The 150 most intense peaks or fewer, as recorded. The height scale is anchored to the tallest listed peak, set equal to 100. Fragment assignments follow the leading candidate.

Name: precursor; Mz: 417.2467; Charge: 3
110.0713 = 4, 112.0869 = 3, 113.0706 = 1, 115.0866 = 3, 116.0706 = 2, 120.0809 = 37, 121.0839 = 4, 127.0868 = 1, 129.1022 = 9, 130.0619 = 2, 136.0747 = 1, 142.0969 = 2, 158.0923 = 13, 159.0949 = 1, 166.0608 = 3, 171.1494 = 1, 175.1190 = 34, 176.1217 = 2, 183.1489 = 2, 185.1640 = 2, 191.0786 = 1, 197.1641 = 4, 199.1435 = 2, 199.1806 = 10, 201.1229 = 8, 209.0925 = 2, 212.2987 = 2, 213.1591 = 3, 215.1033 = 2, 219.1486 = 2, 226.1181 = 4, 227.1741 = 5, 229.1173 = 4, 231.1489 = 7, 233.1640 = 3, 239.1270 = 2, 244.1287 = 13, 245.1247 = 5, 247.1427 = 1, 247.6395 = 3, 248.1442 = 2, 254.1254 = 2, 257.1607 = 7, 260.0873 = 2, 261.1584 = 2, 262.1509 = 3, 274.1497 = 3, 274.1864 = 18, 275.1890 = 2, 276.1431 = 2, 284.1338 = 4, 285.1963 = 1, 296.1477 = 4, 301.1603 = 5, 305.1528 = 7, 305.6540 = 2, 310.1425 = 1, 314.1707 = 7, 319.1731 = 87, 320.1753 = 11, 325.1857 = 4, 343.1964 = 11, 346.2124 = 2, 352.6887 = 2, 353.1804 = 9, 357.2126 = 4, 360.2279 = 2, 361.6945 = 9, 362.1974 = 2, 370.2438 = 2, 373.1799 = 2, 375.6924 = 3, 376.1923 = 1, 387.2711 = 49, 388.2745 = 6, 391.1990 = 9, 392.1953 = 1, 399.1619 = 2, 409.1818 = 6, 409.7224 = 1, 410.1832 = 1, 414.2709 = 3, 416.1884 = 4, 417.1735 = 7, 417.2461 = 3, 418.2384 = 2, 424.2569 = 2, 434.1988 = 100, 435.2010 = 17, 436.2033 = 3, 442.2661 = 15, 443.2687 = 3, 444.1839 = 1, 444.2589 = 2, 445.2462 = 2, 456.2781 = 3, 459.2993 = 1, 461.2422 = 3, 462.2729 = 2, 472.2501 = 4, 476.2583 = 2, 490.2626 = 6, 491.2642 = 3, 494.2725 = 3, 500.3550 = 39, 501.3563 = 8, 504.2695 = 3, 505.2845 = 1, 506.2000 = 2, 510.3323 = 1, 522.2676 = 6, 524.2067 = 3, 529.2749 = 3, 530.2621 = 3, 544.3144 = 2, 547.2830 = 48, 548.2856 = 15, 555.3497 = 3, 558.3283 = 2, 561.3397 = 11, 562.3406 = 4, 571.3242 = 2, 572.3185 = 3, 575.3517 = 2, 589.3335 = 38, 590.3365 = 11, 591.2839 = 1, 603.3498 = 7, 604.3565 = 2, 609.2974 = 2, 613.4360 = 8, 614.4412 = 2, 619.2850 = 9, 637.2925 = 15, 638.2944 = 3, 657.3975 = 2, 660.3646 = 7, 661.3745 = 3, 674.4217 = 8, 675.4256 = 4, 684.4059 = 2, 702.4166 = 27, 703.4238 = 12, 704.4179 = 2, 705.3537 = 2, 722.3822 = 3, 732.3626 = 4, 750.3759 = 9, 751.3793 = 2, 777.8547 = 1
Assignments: 175.1190 = y(1); 274.1864 = y(2); 387.2711 = y(3); 500.3550 = y(4); 613.4360 = y(5); 166.0608 = b(1); 409.1818 = b(3); 522.2676 = b(4); 637.2925 = b(5); 750.3759 = b(6); 375.6924 = b(6)++; 158.0923 = y(1)-NH3; 257.1607 = y(2)-NH3; 370.2438 = y(3)-NH3; 276.1431 = b(2)-H2O; 619.2850 = b(5)-H2O; 310.1425 = b(5)-H2O++; 732.3626 = b(6)-H2O; 494.2725 = a(4); 609.2974 = a(5); 722.3822 = a(6); 417.2461 = prec+++; 357.2126 = int KDI; 110.0713 = imm H; 112.0869 = imm R-NH3; 159.0949 = y(1)-NH3 isotope; 176.1217 = y(1) isotope; 275.1890 = y(2) isotope; 376.1923 = b(6)++ isotope; 388.2745 = y(3) isotope; 410.1832 = b(3) isotope; 501.3563 = y(4) isotope; 614.4412 = y(5) isotope; 638.2944 = b(5) isotope; 751.3793 = b(6) isotope
Peptide: [Formyl]-HKDIDILIVR, 0.85
Elemental formula: C56H96N16O16
Error: -0.6 ppm
Explained intensity: 27%
Bond coverage: 8 of 9

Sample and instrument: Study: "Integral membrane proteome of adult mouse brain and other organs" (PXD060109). The biological material was derived from Mus musculus. Sample conditions: genotype: wild type; material: skeletal muscle; extract: integral membrane fraction (carbonate-extracted); time: adult. The enzyme used for digestion was trypsin.